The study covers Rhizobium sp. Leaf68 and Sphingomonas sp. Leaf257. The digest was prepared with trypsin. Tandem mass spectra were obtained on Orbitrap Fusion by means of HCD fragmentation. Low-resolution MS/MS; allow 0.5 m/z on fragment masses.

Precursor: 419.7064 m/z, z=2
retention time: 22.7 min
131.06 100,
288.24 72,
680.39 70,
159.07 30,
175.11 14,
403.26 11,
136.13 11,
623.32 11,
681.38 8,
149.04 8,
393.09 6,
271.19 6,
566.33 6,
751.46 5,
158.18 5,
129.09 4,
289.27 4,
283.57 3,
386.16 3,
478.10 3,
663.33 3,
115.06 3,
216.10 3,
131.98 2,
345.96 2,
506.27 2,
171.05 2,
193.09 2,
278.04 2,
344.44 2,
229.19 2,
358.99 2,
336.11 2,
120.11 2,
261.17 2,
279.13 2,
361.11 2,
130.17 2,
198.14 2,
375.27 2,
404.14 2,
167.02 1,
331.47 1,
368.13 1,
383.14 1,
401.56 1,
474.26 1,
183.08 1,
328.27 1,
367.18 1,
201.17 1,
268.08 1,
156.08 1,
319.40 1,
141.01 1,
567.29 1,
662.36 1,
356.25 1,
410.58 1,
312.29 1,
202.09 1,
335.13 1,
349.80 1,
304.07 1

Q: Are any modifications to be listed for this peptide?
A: No, there is none to report.

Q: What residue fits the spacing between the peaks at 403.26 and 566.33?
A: The gap is 163.07, which matches tyrosine (Y), residue mass 163.06.

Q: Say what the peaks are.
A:
175.11	y1
288.24	y2
403.26	y3
566.33	y4
623.32	y5
680.39	y6
751.46	y7
159.07	b2
216.10	b3
158.18	y1-NH3
271.19	y2-NH3
386.16	y3-NH3
663.33	y6-NH3
131.06	a2
136.13	immonium Y
404.14	y3 isotope
567.29	y4 isotope
681.38	y6 isotope

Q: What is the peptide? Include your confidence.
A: SAGGYDLR
ID confidence: secure